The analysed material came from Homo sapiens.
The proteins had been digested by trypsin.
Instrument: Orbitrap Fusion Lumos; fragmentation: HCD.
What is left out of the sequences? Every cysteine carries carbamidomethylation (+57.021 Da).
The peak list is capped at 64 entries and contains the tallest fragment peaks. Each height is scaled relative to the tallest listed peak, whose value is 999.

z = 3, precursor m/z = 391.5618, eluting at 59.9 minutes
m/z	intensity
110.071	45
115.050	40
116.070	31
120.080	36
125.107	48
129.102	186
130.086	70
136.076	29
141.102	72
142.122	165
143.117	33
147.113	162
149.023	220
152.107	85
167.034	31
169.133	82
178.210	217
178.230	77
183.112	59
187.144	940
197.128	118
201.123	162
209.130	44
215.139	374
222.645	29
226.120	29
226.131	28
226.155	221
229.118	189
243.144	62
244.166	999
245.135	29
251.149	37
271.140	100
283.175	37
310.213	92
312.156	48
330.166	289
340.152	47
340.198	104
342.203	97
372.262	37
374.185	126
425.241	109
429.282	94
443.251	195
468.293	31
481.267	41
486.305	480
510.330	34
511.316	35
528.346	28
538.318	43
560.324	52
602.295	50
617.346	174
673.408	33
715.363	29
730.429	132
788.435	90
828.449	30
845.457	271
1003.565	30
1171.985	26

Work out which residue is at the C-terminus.
Lysine, written K.

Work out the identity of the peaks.
244.17: y2, 187.14: a2, 486.31: y3, 215.14: b2, 330.17: internal TLD, 845.46: y6, 226.16: y2-H2O, 443.25: b4, 229.12: internal LD, 129.10: y1-H2O, 617.35: y4, 147.11: y1, 201.12: internal LD-CO, 730.43: y5, 374.19: internal MK(gg), 197.13: b2-H2O, 425.24: b4-H2O, 340.20: internal K(gg)P, 342.20: internal LDL, 310.21: b3-H2O, 130.09: y1-NH3, 602.30: internal DLMK(gg), 312.16: internal TLD-H2O, 538.32: b5-H2O, 468.29: y3-H2O

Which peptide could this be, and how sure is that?
LTLDLMK(gg)PK
Match probability: 99%

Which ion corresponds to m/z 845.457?
What appears at m/z 845.457 is y6, namely the last 6 residues (DLMKPK), charge 1+.